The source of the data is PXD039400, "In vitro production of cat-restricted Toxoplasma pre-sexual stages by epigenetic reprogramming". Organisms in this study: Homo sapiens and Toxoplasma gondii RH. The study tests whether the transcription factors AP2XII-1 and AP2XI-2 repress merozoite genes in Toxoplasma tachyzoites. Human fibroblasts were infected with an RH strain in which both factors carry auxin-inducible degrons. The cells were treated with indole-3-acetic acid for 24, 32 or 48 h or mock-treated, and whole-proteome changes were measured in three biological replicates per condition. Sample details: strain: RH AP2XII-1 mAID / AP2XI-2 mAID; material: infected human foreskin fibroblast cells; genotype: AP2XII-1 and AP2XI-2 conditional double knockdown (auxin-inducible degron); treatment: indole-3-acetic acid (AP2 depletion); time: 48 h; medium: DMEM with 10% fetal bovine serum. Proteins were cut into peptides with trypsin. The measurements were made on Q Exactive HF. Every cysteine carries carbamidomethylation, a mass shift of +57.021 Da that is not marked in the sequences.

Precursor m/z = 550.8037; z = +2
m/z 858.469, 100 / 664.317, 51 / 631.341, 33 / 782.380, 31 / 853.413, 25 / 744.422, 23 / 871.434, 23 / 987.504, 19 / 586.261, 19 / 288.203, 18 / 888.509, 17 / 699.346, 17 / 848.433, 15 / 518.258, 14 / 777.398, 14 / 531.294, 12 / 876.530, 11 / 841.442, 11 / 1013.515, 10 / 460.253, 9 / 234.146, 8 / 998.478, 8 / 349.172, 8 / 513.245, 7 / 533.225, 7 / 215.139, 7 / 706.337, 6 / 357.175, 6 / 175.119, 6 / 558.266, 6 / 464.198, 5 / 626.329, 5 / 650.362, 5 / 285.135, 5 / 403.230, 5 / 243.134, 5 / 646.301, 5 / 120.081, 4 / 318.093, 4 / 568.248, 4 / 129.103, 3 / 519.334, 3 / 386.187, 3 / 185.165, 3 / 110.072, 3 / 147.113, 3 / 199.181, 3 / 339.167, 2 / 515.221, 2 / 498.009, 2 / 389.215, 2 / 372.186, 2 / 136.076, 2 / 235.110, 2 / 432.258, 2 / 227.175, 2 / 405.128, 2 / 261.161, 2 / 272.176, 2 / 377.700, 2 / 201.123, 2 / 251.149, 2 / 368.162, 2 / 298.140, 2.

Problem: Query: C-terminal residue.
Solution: Arginine, written R.

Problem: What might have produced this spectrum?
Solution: LENLLDDLR
Match confidence: very strong
Competing matches: none

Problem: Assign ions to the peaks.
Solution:
m/z 858.469: y7
m/z 631.341: y5
m/z 744.422: y6
m/z 987.504: y8
m/z 288.203: y2
m/z 518.258: y4
m/z 841.442: y7-NH3
m/z 215.139: a2
m/z 357.175: b3
m/z 175.119: y1
m/z 403.230: y3
m/z 243.134: b2
m/z 339.167: b3-H2O

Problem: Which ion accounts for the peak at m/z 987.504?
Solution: The signal at m/z 987.504 is annotated y8: the last 8 residues (ENLLDDLR), charge 1+.